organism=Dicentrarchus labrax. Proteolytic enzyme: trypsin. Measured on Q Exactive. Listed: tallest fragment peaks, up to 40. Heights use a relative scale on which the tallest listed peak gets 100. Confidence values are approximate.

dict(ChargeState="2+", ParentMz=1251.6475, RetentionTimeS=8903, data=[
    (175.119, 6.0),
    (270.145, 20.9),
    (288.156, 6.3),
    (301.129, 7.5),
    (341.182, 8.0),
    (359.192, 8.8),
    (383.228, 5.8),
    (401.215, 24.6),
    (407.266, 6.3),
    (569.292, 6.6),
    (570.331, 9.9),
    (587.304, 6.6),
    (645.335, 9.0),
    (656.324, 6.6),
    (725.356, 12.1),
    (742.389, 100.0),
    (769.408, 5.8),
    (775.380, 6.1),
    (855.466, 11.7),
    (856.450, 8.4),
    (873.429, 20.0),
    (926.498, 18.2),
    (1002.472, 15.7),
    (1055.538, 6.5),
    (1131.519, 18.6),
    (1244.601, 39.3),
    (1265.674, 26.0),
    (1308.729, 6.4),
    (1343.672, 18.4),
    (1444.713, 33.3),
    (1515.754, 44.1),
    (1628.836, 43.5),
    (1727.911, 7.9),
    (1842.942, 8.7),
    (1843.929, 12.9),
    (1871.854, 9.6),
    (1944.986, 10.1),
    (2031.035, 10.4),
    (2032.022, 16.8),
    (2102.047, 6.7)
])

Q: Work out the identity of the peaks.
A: 175.119 -> y1+, 401.215 -> y3+, 645.335 -> y5+, 742.389 -> y6+, 873.429 -> y7+, 1002.472 -> y8+, 1131.519 -> y9+, 1244.601 -> y10+, 1343.672 -> y11+, 1444.713 -> y12+, 1515.754 -> y13+, 1628.836 -> y14+, 1727.911 -> y15+, 1842.942 -> y16+, 288.156 -> b3+, 775.380 -> b8+, 725.356 -> y6-NH3+, 270.145 -> b3-H2O+, 383.228 -> b4-H2O+, 856.450 -> b9-H2O+, 359.192 -> internal-SSIA

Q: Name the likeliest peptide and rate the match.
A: LSSIASTDVLATVLEEMPPFPER (firm)

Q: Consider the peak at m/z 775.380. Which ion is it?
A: mz=775.380; ion=b8+; description=the first 8 residues (LSSIASTD), charge 1+

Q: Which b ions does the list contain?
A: b3 and b8.